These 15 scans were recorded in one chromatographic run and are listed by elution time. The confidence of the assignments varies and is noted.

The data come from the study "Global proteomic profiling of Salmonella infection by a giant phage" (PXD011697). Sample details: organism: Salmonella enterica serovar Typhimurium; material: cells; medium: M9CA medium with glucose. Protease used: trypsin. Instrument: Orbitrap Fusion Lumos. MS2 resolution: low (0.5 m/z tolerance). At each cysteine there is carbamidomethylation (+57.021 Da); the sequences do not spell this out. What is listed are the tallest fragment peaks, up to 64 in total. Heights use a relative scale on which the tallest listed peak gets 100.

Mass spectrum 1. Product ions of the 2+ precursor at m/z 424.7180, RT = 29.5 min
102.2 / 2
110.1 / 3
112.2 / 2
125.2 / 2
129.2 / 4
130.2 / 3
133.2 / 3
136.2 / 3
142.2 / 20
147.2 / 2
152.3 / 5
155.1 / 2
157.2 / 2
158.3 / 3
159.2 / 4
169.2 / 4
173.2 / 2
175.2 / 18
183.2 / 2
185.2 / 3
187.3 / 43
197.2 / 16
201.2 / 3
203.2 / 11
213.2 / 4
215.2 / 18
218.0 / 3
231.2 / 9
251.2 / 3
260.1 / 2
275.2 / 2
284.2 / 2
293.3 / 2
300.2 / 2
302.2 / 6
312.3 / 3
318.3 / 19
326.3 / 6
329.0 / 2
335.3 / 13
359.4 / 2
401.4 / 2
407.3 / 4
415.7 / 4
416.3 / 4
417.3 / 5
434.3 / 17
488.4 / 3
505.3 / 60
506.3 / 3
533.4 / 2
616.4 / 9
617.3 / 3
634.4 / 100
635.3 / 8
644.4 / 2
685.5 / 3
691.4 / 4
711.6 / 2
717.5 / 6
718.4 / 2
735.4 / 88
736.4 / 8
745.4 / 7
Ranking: {"ITEAVCR": "98%"}
Mass error: -0.9 ppm; Measured neutral mass: 847.421 Da; Residues the ladder does not order: none
Annotation: 175.2: y1, 187.3: a2, 197.2: b2-H2O, 215.2: b2, 326.3: b3-H2O, 335.3: y2, 417.3: y3-NH3, 434.3: y3, 505.3: y4, 506.3: y4 iso1, 616.4: y5-H2O, 634.4: y5, 635.3: y5 iso1, 717.5: y6-H2O, 735.4: y6, 736.4: y6 iso1

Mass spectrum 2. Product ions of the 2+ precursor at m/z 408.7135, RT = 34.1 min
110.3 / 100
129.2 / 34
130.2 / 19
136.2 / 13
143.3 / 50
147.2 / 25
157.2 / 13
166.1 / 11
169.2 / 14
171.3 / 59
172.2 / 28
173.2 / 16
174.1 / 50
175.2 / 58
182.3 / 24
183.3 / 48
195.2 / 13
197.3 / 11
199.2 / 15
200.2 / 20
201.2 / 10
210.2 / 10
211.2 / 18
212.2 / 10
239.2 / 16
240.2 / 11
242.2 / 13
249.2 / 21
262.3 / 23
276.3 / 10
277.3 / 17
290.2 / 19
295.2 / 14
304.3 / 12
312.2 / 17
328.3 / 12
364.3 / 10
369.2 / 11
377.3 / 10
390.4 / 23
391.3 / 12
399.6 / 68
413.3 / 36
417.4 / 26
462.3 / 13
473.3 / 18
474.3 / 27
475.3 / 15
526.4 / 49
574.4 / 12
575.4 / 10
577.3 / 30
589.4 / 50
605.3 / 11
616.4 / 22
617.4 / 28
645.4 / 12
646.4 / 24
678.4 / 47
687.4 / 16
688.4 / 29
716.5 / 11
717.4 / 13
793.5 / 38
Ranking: {"VAGDGLER": "55%", "QVGDLER": "40%"}
Another sequence also explains some of the peaks.
Measured neutral mass: 815.412 Da
Annotation (top candidate): 143.3: a2, 157.2: y1-H2O, 171.3: b2, 175.2: y1, 200.2: a3, 210.2: b3-H2O, 295.2: y5^2, 304.3: y2, 399.6: p-H2O^2, 417.4: y3, 474.3: y4, 589.4: y5, 646.4: y6, 717.4: y7

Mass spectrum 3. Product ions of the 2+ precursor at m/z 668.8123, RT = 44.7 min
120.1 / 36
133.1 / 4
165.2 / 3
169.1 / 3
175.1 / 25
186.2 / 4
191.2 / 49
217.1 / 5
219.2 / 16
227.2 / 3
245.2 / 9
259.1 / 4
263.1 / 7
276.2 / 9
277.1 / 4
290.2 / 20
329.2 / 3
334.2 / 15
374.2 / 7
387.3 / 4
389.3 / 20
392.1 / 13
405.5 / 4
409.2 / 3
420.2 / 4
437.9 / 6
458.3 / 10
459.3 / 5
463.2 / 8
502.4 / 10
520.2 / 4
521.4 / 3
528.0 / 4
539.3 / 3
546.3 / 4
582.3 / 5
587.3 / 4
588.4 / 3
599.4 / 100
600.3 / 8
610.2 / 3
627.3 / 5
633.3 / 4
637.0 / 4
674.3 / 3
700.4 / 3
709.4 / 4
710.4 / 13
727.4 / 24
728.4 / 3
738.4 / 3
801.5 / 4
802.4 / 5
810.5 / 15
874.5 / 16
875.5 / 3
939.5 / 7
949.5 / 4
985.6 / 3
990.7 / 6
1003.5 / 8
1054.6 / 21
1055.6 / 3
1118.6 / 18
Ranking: none found
Measured neutral mass: 1335.610 Da

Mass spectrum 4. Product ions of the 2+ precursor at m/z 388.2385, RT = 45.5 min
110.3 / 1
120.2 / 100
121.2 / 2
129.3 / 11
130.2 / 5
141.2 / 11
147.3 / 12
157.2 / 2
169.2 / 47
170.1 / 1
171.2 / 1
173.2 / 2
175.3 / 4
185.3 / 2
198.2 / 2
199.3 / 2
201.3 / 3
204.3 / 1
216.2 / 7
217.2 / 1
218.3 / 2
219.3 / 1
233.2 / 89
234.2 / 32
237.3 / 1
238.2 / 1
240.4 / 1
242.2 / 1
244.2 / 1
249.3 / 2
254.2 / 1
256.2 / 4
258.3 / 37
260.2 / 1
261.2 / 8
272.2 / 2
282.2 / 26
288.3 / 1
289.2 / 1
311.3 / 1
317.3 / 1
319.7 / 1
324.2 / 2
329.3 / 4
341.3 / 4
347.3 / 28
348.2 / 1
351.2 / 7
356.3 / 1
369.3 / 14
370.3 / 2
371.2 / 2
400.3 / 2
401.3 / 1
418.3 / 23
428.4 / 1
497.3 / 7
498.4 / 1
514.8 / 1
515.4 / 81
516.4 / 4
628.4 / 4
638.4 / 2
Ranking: {"FLPALSK": "95%"}
Mass error: -2.0 ppm; Measured neutral mass: 774.462 Da; Residues the ladder does not order: none
Annotation: 129.3: y1-H2O, 147.3: y1, 216.2: y2-H2O, 233.2: a2, 234.2: y2, 258.3: y5^2, 261.2: b2, 329.3: y3-H2O, 347.3: y3, 418.3: y4, 497.3: y5-H2O, 498.4: y5-H2O iso1, 515.4: y5, 516.4: y5 iso1, 628.4: y6

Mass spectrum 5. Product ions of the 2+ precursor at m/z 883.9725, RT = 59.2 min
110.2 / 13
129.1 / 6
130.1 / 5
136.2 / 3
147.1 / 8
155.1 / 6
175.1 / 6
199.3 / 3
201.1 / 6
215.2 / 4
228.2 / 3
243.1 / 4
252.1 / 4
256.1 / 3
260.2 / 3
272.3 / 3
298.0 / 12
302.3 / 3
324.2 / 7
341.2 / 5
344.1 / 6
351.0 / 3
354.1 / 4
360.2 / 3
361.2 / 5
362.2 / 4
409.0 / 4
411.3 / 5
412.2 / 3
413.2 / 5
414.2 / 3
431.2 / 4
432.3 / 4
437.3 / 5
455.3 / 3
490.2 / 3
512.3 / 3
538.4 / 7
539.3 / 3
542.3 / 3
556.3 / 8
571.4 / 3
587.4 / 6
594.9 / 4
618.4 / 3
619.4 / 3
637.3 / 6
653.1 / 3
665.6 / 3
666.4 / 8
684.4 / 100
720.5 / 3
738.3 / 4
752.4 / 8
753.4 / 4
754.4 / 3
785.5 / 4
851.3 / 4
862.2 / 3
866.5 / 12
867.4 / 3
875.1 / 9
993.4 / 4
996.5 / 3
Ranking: not identified
Measured neutral mass: 1765.930 Da

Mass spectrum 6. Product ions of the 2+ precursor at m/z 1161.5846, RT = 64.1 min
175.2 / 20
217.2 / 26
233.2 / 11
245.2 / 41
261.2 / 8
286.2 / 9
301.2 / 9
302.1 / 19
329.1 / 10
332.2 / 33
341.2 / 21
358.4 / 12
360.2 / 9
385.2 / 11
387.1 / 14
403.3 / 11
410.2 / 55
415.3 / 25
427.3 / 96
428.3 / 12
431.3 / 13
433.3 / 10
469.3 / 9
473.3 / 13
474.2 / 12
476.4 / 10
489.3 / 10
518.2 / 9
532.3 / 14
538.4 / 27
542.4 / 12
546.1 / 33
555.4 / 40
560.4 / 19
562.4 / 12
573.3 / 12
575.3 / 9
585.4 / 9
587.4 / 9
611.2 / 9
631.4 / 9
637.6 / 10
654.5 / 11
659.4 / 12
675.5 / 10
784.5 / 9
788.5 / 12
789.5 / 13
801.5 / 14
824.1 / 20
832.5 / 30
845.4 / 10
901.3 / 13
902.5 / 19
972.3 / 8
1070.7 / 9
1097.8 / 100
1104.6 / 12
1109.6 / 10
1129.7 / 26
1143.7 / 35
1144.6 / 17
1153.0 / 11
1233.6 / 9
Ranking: no confident match
Measured neutral mass: 2321.155 Da

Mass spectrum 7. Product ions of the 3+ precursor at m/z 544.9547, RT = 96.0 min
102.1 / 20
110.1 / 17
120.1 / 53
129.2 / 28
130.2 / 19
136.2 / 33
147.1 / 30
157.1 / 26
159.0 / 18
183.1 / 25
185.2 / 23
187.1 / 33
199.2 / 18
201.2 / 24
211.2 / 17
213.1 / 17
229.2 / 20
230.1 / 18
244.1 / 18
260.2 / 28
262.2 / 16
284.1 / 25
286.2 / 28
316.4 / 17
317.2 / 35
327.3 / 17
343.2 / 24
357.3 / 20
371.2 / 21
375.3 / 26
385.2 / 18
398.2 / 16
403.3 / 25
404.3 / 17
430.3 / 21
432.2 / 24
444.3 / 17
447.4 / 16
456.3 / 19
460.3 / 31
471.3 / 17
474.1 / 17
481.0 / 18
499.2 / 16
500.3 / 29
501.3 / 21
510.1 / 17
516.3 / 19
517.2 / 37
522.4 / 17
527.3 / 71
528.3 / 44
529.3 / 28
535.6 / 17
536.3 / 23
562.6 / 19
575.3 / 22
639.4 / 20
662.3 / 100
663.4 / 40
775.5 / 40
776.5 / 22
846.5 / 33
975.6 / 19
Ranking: {"ADVQGSVEAISDSLLK picked at isotope +1": "90%"}
Measured neutral mass: 1631.842 Da (M+1 peak); Residues the ladder does not order: A1-D2, Q4-G5, S6-V7, S13-L14
Annotation: 147.1: y1, 159.0: a2, 187.1: b2, 260.2: y2, 286.2: b3, 460.3: y4, 471.3: b5, 575.3: y5, 662.3: y6, 663.4: y6 iso1, 775.5: y7, 776.5: y7 iso1, 846.5: y8, 975.6: y9

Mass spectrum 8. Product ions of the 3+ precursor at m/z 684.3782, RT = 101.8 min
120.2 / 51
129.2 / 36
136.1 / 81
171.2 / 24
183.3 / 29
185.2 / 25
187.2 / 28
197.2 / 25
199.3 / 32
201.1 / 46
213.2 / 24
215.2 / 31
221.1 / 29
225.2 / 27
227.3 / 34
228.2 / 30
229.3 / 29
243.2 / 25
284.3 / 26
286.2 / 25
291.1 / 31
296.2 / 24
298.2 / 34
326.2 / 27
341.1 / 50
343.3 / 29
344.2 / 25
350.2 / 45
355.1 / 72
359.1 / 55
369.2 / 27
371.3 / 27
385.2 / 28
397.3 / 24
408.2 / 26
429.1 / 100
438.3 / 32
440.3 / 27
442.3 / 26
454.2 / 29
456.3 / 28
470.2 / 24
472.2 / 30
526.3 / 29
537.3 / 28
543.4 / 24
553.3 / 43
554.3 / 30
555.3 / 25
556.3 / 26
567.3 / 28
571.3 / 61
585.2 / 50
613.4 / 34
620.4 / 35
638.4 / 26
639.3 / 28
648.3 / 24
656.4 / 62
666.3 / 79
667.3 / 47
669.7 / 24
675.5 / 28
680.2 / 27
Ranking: {"LGLIPDCGGTWLLPRVAGR": "45%", "something else": "55%"}
Measured neutral mass: 2050.113 Da
Annotation: 171.2: b2, 284.3: b3, 286.2: y3-NH3, 397.3: b4, 442.3: b9^2, 585.2: y10^2, 613.4: y11^2, 638.4: y6-NH3

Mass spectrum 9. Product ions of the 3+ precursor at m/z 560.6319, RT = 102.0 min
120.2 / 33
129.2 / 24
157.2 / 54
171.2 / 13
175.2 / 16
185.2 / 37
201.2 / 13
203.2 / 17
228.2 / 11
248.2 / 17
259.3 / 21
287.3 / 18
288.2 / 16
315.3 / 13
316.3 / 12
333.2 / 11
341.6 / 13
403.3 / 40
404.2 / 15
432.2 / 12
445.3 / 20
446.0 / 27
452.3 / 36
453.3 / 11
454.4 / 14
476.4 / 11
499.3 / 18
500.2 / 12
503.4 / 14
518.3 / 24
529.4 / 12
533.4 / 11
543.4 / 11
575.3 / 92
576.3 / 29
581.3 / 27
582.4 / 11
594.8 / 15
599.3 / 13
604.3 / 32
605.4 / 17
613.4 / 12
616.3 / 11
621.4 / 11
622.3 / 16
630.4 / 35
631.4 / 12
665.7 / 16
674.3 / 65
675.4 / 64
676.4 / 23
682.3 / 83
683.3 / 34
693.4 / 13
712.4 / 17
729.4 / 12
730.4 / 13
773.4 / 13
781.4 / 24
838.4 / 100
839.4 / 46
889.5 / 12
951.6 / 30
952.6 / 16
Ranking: not identified
Measured neutral mass: 1678.874 Da

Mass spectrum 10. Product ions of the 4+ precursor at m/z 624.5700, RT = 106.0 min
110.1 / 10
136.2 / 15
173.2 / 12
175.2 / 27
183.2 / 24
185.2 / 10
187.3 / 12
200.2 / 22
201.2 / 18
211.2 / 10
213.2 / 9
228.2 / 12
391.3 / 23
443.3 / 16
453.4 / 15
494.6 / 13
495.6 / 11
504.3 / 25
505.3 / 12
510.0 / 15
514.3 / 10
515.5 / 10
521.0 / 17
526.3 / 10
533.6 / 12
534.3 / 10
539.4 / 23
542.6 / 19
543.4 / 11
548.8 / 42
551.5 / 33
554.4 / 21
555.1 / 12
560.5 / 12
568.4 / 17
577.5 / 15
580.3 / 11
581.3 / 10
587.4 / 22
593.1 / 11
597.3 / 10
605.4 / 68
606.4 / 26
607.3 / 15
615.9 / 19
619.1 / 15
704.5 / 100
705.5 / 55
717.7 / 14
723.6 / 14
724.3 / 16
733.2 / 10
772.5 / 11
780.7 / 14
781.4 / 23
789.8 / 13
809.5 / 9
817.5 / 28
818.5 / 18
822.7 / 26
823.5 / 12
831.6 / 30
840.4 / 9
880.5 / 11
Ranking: unknown
Measured neutral mass: 2494.251 Da

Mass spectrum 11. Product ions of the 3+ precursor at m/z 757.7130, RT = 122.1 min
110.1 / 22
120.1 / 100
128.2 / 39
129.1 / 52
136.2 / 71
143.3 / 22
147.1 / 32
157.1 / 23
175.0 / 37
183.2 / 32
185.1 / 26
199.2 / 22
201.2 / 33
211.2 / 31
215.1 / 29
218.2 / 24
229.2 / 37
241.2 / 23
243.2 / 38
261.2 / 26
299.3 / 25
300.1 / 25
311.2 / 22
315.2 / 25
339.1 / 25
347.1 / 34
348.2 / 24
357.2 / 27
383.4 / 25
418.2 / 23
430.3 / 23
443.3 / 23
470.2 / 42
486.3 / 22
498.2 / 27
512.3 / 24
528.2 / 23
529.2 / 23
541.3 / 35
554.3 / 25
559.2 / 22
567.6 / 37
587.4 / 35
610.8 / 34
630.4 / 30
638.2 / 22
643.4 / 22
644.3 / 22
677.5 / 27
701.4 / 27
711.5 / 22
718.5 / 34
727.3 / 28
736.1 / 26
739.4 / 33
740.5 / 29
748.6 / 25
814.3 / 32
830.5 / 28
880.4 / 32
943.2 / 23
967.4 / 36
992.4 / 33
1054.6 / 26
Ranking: unidentified
Measured neutral mass: 2270.117 Da

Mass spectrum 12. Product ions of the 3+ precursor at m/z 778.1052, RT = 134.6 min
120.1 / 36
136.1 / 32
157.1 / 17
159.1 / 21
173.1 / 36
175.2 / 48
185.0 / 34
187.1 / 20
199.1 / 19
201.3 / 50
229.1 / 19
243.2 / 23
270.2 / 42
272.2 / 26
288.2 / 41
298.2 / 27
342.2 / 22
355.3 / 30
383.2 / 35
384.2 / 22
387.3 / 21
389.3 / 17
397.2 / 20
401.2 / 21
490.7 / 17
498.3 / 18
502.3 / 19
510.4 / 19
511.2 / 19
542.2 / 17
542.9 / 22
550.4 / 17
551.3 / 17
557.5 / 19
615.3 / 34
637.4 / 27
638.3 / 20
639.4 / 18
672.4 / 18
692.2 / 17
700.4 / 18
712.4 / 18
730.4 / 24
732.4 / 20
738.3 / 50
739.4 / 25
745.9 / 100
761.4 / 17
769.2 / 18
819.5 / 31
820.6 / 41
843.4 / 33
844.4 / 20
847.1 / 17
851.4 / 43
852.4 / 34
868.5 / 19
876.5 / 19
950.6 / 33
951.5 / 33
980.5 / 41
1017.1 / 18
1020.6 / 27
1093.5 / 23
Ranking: unknown
Measured neutral mass: 2331.294 Da

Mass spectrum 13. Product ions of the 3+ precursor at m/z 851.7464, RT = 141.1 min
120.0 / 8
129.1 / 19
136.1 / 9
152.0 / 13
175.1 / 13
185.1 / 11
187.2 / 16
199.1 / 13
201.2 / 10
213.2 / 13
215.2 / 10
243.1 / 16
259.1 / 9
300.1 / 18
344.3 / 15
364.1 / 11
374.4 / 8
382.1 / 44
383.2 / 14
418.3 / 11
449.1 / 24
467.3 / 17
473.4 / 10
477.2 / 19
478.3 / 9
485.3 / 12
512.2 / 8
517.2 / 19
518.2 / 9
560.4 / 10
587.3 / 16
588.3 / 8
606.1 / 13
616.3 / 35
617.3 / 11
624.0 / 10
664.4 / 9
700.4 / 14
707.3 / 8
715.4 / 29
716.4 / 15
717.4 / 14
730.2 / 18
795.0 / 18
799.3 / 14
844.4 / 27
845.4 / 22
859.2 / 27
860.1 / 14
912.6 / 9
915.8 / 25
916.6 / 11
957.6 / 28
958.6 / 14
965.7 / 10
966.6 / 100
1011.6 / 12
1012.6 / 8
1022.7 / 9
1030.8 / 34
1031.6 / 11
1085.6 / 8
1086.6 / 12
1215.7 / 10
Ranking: unidentified
Measured neutral mass: 2552.217 Da

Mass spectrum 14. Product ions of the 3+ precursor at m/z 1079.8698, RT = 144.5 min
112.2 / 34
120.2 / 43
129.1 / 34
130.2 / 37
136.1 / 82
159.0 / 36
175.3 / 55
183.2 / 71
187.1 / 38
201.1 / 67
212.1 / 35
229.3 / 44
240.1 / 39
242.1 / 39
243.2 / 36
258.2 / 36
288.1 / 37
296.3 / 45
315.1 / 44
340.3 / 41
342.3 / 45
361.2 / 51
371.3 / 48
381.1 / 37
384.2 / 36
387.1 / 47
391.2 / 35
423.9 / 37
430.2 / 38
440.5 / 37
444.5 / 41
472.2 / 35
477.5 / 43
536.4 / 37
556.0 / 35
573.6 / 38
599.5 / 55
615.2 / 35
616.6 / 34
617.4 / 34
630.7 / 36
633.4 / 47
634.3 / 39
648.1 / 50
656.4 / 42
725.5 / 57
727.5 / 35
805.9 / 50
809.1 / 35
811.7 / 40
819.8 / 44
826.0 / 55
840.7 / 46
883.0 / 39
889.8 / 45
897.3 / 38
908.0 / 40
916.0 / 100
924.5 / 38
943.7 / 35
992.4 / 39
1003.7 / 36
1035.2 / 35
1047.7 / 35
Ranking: no confident match
Measured neutral mass: 3236.588 Da

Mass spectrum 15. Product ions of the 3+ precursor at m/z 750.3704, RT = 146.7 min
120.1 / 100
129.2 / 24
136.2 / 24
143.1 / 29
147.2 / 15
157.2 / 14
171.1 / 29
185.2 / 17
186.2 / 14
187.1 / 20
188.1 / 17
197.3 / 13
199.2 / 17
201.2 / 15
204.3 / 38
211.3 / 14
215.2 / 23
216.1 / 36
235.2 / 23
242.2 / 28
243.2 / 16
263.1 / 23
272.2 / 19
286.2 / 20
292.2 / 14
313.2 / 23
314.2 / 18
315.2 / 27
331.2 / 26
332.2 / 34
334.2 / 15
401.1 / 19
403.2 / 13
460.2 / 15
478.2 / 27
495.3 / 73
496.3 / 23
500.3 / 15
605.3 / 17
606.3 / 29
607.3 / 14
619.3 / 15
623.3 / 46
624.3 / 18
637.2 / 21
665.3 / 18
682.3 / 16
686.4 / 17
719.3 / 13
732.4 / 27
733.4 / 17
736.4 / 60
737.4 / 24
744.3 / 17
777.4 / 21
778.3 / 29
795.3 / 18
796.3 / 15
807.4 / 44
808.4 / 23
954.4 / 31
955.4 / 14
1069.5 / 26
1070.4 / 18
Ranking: {"NTDFFGLVDGLDFALQYQGK picked at isotope +1": "90%"}
Measured neutral mass: 2248.089 Da (M+1 peak); Residues the ladder does not order: N1-T2, F5-G6, V8-L11
Annotation: 120.1: immonium F, 136.2: immonium Y, 147.2: y1, 204.3: y2, 216.1: b2, 331.2: b3, 332.2: y3, 478.2: b4, 495.3: y4, 496.3: y4 iso1, 605.3: y5-H2O, 606.3: y5-NH3, 607.3: y5-NH3 iso1, 623.3: y5, 624.3: y5 iso1, 682.3: b6, 736.4: y6, 737.4: y6 iso1, 744.3: p-H2O^3, 777.4: b7-H2O, 778.3: b7-NH3, 795.3: b7, 807.4: y7, 808.4: y7 iso1, 954.4: y8, 955.4: y8 iso1, 1069.5: y9, 1070.4: y9 iso1